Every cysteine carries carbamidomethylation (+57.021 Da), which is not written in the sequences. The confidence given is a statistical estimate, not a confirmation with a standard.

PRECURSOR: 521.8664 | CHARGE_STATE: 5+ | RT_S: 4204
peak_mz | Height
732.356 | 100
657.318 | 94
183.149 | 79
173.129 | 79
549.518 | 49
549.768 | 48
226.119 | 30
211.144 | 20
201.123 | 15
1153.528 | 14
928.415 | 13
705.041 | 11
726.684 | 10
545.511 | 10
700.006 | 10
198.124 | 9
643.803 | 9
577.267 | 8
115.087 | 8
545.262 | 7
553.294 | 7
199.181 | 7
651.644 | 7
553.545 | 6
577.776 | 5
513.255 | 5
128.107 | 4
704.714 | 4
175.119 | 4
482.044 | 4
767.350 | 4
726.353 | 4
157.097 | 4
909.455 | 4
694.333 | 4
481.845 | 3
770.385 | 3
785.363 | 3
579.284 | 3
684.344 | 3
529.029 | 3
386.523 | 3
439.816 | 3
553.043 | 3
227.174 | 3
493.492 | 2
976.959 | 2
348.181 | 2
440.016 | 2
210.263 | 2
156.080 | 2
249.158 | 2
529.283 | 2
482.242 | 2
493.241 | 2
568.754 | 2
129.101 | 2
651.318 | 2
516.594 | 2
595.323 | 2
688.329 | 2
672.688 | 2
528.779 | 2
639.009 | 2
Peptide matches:
#1 SIPIPQPFRPADEDHRNQFGQR (prob. 90%)
Mods: none
Matched intensity: 63%
Backbone bonds with an ion: 9 of 21
Explained peaks:
732.36	y18 3+
657.32	y16 3+
183.15	int IP-CO
173.13	a2
226.12	int PQ
211.14	int IP
201.12	b2
700.01	y17 3+
198.12	int PQ-CO
643.80	y10 2+
513.26	y8-NH3 2+
175.12	y1
482.04	y20 5+ 13C
481.85	y20 5+
785.36	y13 2+
579.28	y9 2+
684.34	int PFRPAD
386.52	y9 3+
976.96	y16-NH3 2+
348.18	y8 3+
482.24	y20 5+ 13C2

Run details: Derived from Homo sapiens. Recorded for this sample: material: cultured breast cancer cells. Digestion of the proteins employed trypsin. The experiment used HCD for fragmentation.